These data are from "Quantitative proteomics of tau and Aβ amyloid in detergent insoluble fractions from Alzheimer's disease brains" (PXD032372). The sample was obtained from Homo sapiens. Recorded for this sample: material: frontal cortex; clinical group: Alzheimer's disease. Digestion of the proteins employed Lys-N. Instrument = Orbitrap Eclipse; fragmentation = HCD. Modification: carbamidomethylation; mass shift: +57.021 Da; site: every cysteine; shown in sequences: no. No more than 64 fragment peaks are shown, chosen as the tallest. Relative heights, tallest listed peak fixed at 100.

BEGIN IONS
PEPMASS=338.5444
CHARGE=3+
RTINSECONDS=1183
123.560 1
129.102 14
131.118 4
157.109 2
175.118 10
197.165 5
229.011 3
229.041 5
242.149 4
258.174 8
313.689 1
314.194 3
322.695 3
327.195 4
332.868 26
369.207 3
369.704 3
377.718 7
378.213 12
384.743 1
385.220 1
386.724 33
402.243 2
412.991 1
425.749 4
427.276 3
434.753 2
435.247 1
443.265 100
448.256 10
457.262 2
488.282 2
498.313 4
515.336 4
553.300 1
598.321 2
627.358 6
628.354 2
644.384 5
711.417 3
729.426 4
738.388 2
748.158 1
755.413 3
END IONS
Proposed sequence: KLQEALRR, probability 0.99
Chemical formula: C43H80N16O12 | Bond coverage: 5 of 7 | Protein: Plectin (PLEC, Q15149) | Residues: 877-884 | Organism: Homo sapiens
Fragment ions: 175.118 [y1] | 515.336 [y4] | 258.174 [y4^2+] | 644.384 [y5] | 322.695 [y5^2+] | 386.724 [y6^2+] | 443.265 [y7^2+] | 157.109 [y1-H2O] | 314.194 [y2-NH3] | 427.276 [y3-NH3] | 498.313 [y4-NH3] | 627.358 [y5-NH3] | 313.689 [y5-H2O^2+] | 755.413 [y6-NH3] | 377.718 [y6-H2O^2+] | 378.213 [y6-NH3^2+] | 434.753 [y7-NH3^2+] | 553.300 [b5-NH3] | 332.868 [parent-NH3^3+] | 242.149 [int LQ]